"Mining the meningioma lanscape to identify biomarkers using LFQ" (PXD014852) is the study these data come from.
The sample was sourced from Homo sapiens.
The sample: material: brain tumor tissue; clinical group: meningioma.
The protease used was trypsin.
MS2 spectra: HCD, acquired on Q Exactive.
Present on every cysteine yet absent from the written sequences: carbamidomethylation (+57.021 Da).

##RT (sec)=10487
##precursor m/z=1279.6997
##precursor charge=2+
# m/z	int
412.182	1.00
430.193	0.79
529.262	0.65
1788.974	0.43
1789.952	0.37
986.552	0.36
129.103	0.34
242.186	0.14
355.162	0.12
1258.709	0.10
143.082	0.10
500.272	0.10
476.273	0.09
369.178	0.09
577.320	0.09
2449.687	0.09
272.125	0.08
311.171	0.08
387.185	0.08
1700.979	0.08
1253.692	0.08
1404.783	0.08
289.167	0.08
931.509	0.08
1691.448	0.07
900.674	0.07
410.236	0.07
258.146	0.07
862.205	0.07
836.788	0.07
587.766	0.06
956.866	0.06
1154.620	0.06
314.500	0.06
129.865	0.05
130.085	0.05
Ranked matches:
1) [Carbamyl]-VETGVLKPGMVVTFAPVNVTTEVK (uncertain)
Precursor neutral mass: 2557.385 Da
Fragment assignments: y4 (476.273), y5 (577.320), y9 (986.552), y13 (1404.783), b1 (143.082), b2 (272.125), b4 (430.193), b5 (529.262), b11 (1154.620), b12 (1253.692), y1-H2O (129.103), y1-NH3 (130.085), b3-H2O (355.162), b4-H2O (412.182), int. LK (242.186), int. TGV (258.146), int. PVN (311.171), int. ETGV (387.185)